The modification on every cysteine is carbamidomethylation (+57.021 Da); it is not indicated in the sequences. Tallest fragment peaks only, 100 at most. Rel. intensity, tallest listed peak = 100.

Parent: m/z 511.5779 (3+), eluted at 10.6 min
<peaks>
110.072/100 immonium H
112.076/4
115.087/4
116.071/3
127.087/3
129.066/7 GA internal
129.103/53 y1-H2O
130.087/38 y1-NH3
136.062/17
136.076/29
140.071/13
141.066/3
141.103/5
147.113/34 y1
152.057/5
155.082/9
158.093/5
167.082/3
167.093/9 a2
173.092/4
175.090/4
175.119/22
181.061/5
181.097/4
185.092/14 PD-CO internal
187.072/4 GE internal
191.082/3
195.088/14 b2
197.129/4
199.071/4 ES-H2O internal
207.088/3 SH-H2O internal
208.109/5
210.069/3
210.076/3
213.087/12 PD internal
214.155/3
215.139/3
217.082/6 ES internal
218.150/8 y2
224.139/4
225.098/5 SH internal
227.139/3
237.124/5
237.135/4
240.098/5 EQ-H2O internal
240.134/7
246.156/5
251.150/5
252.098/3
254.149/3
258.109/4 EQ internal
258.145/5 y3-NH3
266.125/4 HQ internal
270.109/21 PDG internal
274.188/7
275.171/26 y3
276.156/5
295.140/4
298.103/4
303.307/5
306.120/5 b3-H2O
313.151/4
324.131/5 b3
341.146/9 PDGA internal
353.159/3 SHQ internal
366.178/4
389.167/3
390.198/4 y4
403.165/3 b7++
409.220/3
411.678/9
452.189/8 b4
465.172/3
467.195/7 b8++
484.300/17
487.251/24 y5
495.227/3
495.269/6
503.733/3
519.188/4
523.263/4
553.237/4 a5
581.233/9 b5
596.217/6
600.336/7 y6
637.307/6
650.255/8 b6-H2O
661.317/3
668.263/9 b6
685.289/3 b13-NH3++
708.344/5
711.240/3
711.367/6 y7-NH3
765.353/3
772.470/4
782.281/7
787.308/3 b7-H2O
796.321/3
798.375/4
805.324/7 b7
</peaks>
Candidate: HGEQESHQLPDGAK
Probability: 99%
Modified residues: none | Calculated monoisotopic mass: 1531.7015 Da | Precursor error: +6.7 ppm | Bonds covered: 12 of 13 | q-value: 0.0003 | Taxon: Mus musculus | Measured neutral mass: 1531.712 Da

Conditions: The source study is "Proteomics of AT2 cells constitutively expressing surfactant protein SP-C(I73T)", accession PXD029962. The sample was prepared from Mus musculus. Sample conditions: strain: C57BL/6J; material: isolated lung alveolar type 2 cells; genotype: wild type (WT/CreERT). Cleavage enzyme: trypsin. Spectra were acquired by HCD fragmentation; the instrument was Q Exactive HF.